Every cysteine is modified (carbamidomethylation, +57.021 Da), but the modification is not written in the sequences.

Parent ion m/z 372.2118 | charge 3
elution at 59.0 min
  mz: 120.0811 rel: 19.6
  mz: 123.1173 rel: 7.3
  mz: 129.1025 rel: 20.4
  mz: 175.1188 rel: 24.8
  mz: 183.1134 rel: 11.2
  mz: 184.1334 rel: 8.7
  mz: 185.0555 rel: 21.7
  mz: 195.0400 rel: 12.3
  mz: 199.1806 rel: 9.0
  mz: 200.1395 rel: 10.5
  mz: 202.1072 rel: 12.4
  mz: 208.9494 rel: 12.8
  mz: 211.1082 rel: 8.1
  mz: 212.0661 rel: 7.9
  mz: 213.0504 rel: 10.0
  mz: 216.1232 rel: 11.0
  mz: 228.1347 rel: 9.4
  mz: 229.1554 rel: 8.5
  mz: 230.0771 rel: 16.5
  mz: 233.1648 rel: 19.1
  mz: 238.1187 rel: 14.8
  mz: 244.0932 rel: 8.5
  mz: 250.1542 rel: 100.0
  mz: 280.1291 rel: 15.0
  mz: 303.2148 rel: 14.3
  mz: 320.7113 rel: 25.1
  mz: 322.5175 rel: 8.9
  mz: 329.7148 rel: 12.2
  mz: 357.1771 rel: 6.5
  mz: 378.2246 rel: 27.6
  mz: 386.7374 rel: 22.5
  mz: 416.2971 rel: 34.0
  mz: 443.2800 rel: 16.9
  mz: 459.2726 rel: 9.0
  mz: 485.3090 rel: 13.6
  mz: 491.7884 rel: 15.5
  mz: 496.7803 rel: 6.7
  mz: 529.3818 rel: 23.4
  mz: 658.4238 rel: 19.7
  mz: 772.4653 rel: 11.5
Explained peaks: 175.1188: y1, 200.1395: y3-17^2, 212.0661: b2-18, 213.0504: b2-17, 228.1347: int NL, 230.0771: b2, 244.0932: int NE, 303.2148: y2, 320.7113: y5-18^2, 329.7148: y5^2, 357.1771: int LNE, 378.2246: y6-17^2, 386.7374: y6^2, 416.2971: y3, 443.2800: y7^2, 491.7884: y8-17^2, 529.3818: y4, 658.4238: y5, 772.4653: y6
Suggested sequence: DNLNEILKR
ID confidence: confident
Modified residues: none; Calculated mass: 1113.6142 Da; Precursor mass error: -0.6 ppm; Matched intensity: 47%; Bonds covered: 7 of 8; Precursor neutral mass: 1113.614 Da; Order not fixed by the main ion series: D1-N2

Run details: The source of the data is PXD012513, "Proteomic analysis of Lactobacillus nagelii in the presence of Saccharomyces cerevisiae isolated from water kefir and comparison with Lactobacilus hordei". Proteolytic enzyme: trypsin. Instrument: Q Exactive HF, HCD.